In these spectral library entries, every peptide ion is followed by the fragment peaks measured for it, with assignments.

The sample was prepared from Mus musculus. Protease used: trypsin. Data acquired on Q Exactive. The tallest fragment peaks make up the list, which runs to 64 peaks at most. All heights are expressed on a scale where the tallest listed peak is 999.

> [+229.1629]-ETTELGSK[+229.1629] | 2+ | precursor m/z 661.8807
166.053/100, 167.588/86, 173.131/93, 173.148/122, 175.120/226, 175.157/88, 230.170/999 [intact tag], 248.181/825, 285.341/109, 301.207/112,
312.177/102, 331.216/185 [a1], 343.254/108, 351.192/236, 359.212/233 [b1], 376.276/232 [y1], 402.253/150, 442.740/138, 443.283/166, 458.592/122,
458.926/143, 460.263/125 [b2], 466.101/106, 473.331/168, 496.296/171, 496.708/112, 501.324/192, 520.331/215 [y3], 533.317/106 [a3], 542.570/89,
561.311/107 [b3], 564.276/112, 570.621/116, 573.648/166, 582.985/261, 583.317/185, 587.630/105, 589.306/96, 601.329/112, 612.658/106,
618.891/277, 629.799/171, 631.697/172, 632.372/194, 632.699/258, 633.421/184 [y4], 634.345/126, 639.865/189, 640.364/239, 641.017/113,
652.875/274 [prec-H2O++], 653.335/112, 653.834/176, 687.380/130, 690.352/314 [b4], 735.409/115, 803.444/124 [b5], 863.510/129 [y6], 964.546/143 [y7], 1066.396/109,
1093.589/136, 1164.622/256, 1165.630/491, 1168.631/345
Reliability: high

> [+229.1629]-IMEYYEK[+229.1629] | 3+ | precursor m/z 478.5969
102.056/54 [E immonium], 119.049/63, 133.086/57, 136.076/999 [Y immonium], 147.044/12, 155.071/15, 230.171/131 [intact tag], 244.158/56 [y2-H2O++], 247.108/11, 265.119/36 [int. EY-CO],
292.684/13, 293.113/19 [int. EY], 299.139/24, 301.198/66, 315.260/38 [a1], 334.696/11 [y3++], 343.255/107 [b1], 361.211/19, 375.274/15, 376.276/407 [y1],
446.302/14 [a2], 474.295/152 [b2], 487.309/113 [y2-H2O], 504.332/45, 505.319/440 [y2], 575.344/88 [a3], 601.389/39, 602.333/10, 603.338/551 [b3], 650.371/10 [y3-H2O],
668.383/144 [y3], 716.422/12, 720.397/12, 738.407/79 [a4], 748.391/10 [b4-H2O], 766.402/245 [b4], 831.450/38 [y4], 929.465/21 [b5]
Reliability: high